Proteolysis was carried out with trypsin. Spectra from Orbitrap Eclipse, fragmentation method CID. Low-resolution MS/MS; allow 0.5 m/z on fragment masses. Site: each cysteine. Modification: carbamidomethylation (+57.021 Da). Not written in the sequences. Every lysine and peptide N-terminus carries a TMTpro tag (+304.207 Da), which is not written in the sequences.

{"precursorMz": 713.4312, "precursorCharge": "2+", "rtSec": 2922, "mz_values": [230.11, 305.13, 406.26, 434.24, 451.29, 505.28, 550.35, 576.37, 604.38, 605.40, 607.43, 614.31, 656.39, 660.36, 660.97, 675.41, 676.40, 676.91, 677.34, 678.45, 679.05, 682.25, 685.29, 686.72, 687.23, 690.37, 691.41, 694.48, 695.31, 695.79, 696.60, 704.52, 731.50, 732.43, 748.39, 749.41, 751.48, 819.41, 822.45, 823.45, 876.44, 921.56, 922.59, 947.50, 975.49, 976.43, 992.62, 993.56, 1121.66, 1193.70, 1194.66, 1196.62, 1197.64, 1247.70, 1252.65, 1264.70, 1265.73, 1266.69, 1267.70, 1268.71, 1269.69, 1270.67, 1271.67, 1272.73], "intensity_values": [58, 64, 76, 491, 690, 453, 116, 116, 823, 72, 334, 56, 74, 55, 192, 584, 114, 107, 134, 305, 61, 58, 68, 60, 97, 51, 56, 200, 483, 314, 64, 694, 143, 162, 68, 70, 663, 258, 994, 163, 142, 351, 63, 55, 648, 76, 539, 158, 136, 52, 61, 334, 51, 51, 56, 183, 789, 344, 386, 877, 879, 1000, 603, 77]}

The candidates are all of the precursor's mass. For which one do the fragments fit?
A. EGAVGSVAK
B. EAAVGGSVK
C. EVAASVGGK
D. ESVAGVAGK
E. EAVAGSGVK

E = EAVAGSGVK.

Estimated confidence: near certain, 99%
Annotation: 451.29 y(1) | 550.35 y(2) | 607.43 y(3) | 694.48 y(4) | 751.48 y(5) | 822.45 y(6) | 921.56 y(7) | 992.62 y(8) | 434.24 b(1) | 505.28 b(2) | 604.38 b(3) | 675.41 b(4) | 732.43 b(5) | 819.41 b(6) | 876.44 b(7) | 975.49 b(8) | 677.34 y(4)-NH3 | 406.26 a(1) | 576.37 a(3) | 947.50 a(8) | 704.52 precursor-H2O^2 | 605.40 b(3) 13C | 823.45 y(6) 13C | 922.59 y(7) 13C | 976.43 b(8) 13C | 993.56 y(8) 13C